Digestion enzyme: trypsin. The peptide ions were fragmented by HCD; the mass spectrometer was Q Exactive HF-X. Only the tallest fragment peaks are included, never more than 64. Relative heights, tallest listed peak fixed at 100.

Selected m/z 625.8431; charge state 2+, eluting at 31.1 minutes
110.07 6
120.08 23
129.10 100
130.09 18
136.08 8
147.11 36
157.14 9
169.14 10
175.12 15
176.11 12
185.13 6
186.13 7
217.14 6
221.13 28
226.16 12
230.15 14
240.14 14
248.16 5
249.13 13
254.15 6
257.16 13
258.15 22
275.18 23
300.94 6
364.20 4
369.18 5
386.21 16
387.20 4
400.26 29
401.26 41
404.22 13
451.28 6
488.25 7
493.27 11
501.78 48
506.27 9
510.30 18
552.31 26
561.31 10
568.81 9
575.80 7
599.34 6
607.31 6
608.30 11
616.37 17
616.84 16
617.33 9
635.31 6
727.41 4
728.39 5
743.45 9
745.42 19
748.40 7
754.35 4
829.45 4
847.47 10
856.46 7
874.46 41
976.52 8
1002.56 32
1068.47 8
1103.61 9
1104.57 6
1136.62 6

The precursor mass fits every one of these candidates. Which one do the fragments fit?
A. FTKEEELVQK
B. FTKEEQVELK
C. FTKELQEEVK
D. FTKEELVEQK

(D)
Match counts for b and y ions: 14 for A, 12 for B, 10 for C and 17 for D.

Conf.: 99%
Identified fragments:
* 120.08 = imm F
* 129.10 = y1-H2O
* 130.09 = y1-NH3
* 147.11 = y1
* 221.13 = a2
* 230.15 = internal TK
* 249.13 = b2
* 257.16 = y2-H2O
* 258.15 = y2-NH3
* 275.18 = y2
* 386.21 = y3-H2O
* 404.22 = y3
* 488.25 = b4-H2O
* 493.27 = y8-NH3++
* 501.78 = y8++
* 506.27 = b4
* 552.31 = y9++
* 599.34 = y5-NH3
* 616.37 = y5
* 616.84 = p-H2O++
* 617.33 = p-NH3++
* 635.31 = b5
* 727.41 = y6-H2O
* 728.39 = y6-NH3
* 745.42 = y6
* 748.40 = b6
* 829.45 = b7-H2O
* 847.47 = b7
* 856.46 = y7-H2O
* 874.46 = y7
* 976.52 = b8
* 1002.56 = y8
* 1103.61 = y9
* 1104.57 = b9